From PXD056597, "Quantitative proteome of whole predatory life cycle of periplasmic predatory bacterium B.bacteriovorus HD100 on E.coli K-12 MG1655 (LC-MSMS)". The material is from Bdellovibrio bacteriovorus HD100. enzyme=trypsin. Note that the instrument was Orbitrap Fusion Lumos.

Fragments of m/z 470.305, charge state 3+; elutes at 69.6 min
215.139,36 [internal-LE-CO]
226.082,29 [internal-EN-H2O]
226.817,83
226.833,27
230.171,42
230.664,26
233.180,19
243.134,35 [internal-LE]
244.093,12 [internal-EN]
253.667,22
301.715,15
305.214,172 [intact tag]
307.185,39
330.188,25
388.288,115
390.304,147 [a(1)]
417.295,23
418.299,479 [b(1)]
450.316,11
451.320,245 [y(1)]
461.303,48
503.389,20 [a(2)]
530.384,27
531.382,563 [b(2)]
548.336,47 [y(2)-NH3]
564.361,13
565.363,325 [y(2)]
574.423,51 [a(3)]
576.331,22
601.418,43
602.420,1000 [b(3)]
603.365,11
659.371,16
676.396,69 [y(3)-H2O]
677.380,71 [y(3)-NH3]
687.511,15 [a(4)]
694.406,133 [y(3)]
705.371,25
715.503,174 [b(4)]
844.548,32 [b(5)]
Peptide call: (tmtpro)-IIALENK(tmtpro) - 0.95
Formula: C52[13C]14H115N11[15N]4O17; Calculated mass: 1407.8946 Da; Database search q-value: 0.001; Protein match: Adventurous gliding motility protein T (aglT, Q6MPL6); Residues: 269-275; Neutral mass: 1407.893 Da; Stretches of unproven order: none